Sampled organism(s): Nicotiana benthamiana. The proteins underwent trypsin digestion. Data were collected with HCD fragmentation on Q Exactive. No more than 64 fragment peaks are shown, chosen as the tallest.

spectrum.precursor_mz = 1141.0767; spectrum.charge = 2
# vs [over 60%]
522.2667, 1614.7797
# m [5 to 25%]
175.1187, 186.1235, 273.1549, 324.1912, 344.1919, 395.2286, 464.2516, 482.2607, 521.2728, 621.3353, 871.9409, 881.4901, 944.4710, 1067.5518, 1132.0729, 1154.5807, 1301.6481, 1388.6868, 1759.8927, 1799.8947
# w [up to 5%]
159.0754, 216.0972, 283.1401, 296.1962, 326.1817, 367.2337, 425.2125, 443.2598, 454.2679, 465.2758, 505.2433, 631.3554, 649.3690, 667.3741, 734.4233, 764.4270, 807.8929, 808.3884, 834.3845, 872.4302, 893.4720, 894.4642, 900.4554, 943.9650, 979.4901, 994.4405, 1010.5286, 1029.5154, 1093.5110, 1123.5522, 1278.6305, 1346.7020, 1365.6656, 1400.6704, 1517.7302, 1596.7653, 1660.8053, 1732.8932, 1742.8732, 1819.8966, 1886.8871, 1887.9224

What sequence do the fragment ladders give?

The precursor appears at m/z 1141.0767 with charge 2+; its neutral mass is 2280.139 Da.

In the y series, reading runs from the C-terminus and begins at water plus a proton (19.018):
y1 175.1187: +156.1009 = R
y3 425.2125: +250.0938 = maybe S + Y; order not shown
y4 522.2667: +97.0542 = P
y5 621.3353: +99.0686 = V
y6 734.4233: +113.0880 = L/I
y7 881.4901: +147.0668 = F
y8 1010.5286: +129.0385 = E
y9 1067.5518: +57.0232 = G
y10 1154.5807: +87.0289 = S
y11 1301.6481: +147.0674 = F
y12 1388.6868: +87.0387 = S
y13 1517.7302: +129.0434 = E
y14 1614.7797: +97.0495 = P
y15 1742.8732: +128.0935 = K
y16 1799.8947: +57.0215 = G
Spacing between the final y ion and MH+: 481.25 = a gap of unknown composition

b ladder, read from the N-terminal end, beginning with a proton (1.007):
b ion 324.1912: +323.1839 = a gap of unknown composition
b ion 395.2286: +71.0374 = A
b ion 482.2607: +87.0321 = S
b ion 667.3741: +185.1134 = maybe G + K; order not shown
b ion 764.4270: +97.0529 = P
b ion 893.4720: +129.0450 = E
b ion 1400.6704: +507.1984 = a gap of unknown composition
b ion 1660.8053: +260.1349 = maybe F + L/I, or L/I + M(+15.99), or P + Y; order not shown
b ion 1759.8927: +99.0874 = V

So far the sequence reads [gap 323.1839]ASGKPESFSGEFLVP[gap 250.0938]R, with masses in place of the unread parts. L stands for leucine or isoleucine, which have the same mass.

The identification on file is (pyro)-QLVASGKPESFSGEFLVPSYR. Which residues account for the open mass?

323.1839: (pyro)-QLV, 323.185 by calculation
250.0938: SY, 250.095 by calculation
Whole peptide: calculated 2280.143 Da, measured 2280.139.

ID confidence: 0.99
Matched peaks:
- 1614.7797: y14
- 522.2667: y4
- 324.1912: b3
- 395.2286: b4
- 273.1549: SGK internal
- 186.1235: GK internal
- 1759.8927: b17
- 621.3353: y5
- 1154.5807: y10
- 482.2607: b5
- 1388.6868: y12
- 881.4901: y7
- 344.1919: ASGK internal
- 944.4710: y17^2 iso1
- 1301.6481: y11
- 1132.0729: precursor-H2O^2
- 521.2728: b6-H2O
- 464.2516: b5-H2O
- 1799.8947: y16
- 871.9409: y15^2
- 1067.5518: y9
- 175.1187: y1
- 505.2433: y4-NH3
- 979.4901: y18^2
- 734.4233: y6
- 943.9650: y17^2
- 296.1962: a3
- 893.4720: b9
- 1742.8732: y15
- 367.2337: a4
- 1660.8053: b16
- 1517.7302: y13
- 1596.7653: y14-H2O
- 900.4554: y16^2
- 159.0754: AS internal
- 454.2679: a5
- 764.4270: b8
- 808.3884: y14^2 iso1
- 649.3690: b7-H2O
- 1400.6704: b14
- 1010.5286: y8
- 425.2125: y3
- 807.8929: y14^2
- 216.0972: ASG internal
- 667.3741: b7